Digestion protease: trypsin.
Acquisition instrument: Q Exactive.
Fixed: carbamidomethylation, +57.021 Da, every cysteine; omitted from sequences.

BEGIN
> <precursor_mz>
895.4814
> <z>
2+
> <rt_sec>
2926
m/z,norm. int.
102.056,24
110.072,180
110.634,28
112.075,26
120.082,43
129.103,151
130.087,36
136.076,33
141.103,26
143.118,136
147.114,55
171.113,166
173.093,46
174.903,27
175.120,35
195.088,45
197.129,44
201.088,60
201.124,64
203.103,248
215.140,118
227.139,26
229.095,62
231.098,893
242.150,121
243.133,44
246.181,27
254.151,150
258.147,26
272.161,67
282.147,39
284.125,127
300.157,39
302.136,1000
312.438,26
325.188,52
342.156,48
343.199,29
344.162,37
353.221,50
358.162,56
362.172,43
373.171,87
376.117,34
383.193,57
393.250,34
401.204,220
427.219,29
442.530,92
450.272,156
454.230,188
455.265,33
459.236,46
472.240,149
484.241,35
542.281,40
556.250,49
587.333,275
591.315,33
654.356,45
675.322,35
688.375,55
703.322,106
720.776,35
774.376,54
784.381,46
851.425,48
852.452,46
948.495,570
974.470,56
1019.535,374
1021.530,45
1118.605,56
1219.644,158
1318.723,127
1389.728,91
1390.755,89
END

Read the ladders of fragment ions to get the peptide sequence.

Given a precursor m/z of 895.4814 and a charge of 2+, the neutral mass equals 1788.948 Da.

Beginning at water plus a proton (19.018), read the y ions from the C-terminus:
y1 147.114: +128.096 = K
y2 246.181: +99.067 = V
y3 393.250: +147.069 = F
y4 450.272: +57.022 = G
y5 587.333: +137.061 = H
y6 688.375: +101.042 = T
y8 948.495: +260.120 = a gap consistent with L/I + M(+15.99), or P + Y
y9 1019.535: +71.040 = A
y10 1118.605: +99.070 = V
y11 1219.644: +101.039 = T
y12 1318.723: +99.079 = V
Going from the last y ion to the whole peptide (MH+): 471.23 = residues not identified by this step

With a proton (1.007) as the starting point, the b ladder from the N-terminus reads:
b2 231.098: +230.091 = a gap consistent with E + T, or M + V
b3 302.136: +71.038 = A
b4 401.204: +99.068 = V
b5 472.240: +71.036 = A

The steps fix [230.091]AVAVTVA[260.120]THGFVK, where a mass stands for residues that they leave open.

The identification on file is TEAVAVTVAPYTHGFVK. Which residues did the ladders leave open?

230.091 Da is TE, whose residues add up to 230.090.
260.120 Da is PY, whose residues add up to 260.116.
Total: 1788.941 Da calculated, 1788.948 Da from the precursor.

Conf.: high
Annotation:
147.11: y1
246.18: y2
393.25: y3
450.27: y4
587.33: y5
688.38: y6
948.50: y8
1019.54: y9
1118.61: y10
1219.64: y11
1318.72: y12
231.10: b2
302.14: b3
401.20: b4
472.24: b5
129.10: y1-18
130.09: y1-17
284.13: b3-18
383.19: b4-18
454.23: b5-18
654.36: b7-18
203.10: a2
143.12: internal-AV-28
171.11: internal-AV
173.09: internal-EA-28
195.09: internal-HG
201.09: internal-EA
201.12: internal-VT
242.15: internal-AVA
254.15: internal-AVT-18
272.16: internal-AVT
282.15: internal-EAV-18
300.16: internal-EAV
342.16: internal-HGF
344.16: internal-PYT-18
362.17: internal-PYT
556.25: internal-PYTHG
703.32: internal-PYTHGF
102.06: imm. E
110.07: imm. H
120.08: imm. F
136.08: imm. Y